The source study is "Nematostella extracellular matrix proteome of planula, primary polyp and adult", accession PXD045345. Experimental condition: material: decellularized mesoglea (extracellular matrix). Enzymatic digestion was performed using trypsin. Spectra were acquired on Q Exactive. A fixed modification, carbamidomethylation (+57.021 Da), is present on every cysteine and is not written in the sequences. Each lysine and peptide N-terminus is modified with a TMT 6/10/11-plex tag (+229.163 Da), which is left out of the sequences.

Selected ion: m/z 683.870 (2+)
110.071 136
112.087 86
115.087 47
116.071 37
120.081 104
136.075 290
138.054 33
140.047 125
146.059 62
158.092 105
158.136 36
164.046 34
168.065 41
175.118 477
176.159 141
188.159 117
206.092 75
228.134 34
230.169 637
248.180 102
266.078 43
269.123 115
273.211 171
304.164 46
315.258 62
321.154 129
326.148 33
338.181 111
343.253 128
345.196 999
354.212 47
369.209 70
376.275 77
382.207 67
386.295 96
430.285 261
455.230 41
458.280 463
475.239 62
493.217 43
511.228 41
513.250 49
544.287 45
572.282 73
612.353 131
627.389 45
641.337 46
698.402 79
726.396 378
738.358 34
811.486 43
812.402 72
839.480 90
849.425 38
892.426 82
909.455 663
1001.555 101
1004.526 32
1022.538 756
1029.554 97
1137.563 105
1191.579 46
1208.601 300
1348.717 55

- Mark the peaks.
  345.196 b(1), 1022.538 y(8), 909.455 y(7), 230.169 tag ion, 175.118 y(1), 458.280 b(2), 726.396 b(5), 136.075 imm. Y, 430.285 a(2), 612.353 b(4), 321.154 y(2)-17, 269.123 internal-PGN, 338.181 y(2), 158.092 y(1)-17, 1001.555 a(7), 1029.554 b(7), 839.480 b(6), 112.087 imm. R-17, 892.426 y(7)-17, 698.402 a(5), 572.282 internal-PGNLW[Trp->Kynurenin], 812.402 y(6), 382.207 internal-LPGN, 304.164 internal-LW[Trp->Kynurenin], 641.337 y(4), 811.486 a(6), 455.230 y(7)^2+, 511.228 y(3)-17, 738.358 y(5)-17, 228.134 internal-NL

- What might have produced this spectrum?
  * DLPGNLW[Trp->Kynurenin]YR [very likely]

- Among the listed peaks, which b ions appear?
  b1, b2, b4, b5, b6 and b7.